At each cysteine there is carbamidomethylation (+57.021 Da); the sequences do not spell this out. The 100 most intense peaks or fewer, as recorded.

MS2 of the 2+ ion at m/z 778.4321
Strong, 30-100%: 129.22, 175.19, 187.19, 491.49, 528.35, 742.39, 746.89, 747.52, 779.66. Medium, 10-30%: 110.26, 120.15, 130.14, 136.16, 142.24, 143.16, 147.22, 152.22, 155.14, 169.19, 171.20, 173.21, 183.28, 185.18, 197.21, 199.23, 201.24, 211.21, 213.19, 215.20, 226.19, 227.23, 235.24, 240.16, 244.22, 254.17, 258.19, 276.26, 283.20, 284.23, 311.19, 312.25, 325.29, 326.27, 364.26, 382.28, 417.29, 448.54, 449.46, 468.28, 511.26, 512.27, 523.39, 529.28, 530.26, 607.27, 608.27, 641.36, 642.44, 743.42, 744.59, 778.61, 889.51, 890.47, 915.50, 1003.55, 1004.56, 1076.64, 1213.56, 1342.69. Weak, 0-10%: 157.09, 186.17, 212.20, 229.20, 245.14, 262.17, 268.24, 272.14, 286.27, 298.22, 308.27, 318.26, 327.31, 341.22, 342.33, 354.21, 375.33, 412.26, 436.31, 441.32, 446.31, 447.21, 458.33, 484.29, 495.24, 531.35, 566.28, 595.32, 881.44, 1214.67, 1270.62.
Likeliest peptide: TLAGPLNFTLPAGQR
Certainty: near certain
Mods: none | Formula: C70H114N20O20 | Theoretical neutral mass: 1554.8518 Da | Mass error: -1.4 ppm | Share of listed intensity explained: 30% | Backbone bonds with an ion: 9 of 14 | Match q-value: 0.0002 | Observed mass: 1554.850 Da | Residues whose order the peaks leave open: T1-L2, P5-L6, P11-Q14
Fragment assignments: a2 187.19 | y5 528.35 | y1 175.19 | y7 742.39 | b2 215.20 | y9 1003.55 | y8 889.51 | y6 641.36 | y9 M+1 1004.56 | y5 M+1 529.28 | b4-H2O 325.29 | y8 M+1 890.47 | b2-H2O 197.21 | y5-NH3 511.26 | immonium F 120.15 | a3 258.19 | b9 915.50 | y11 1213.56 | y6 M+1 642.44 | b3-H2O 268.24 | y12 1270.62 | a5 412.26 | y1-H2O 157.09 | y11 M+1 1214.67 | b3 286.27

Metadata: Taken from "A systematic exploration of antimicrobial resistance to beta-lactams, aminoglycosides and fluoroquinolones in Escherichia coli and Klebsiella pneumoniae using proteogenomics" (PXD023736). Species sampled: Escherichia coli. Clinical Escherichia coli and Klebsiella pneumoniae isolates were profiled by whole genome sequencing, broth microdilution susceptibility testing and shotgun proteomics to see which antimicrobial resistance proteins can be detected by LC-MS/MS and explain resistance to beta-lactams, aminoglycosides and fluoroquinolones. Protein abundances, including porins, were compared between resistant and susceptible isolates. Sample conditions: material: cell pellet; medium: Mueller-Hinton II broth; time: overnight culture. For digestion, trypsin was used. Note that the data were acquired on Orbitrap Fusion Lumos with HCD fragmentation. The fragment scans are low resolution (about ±0.5 m/z).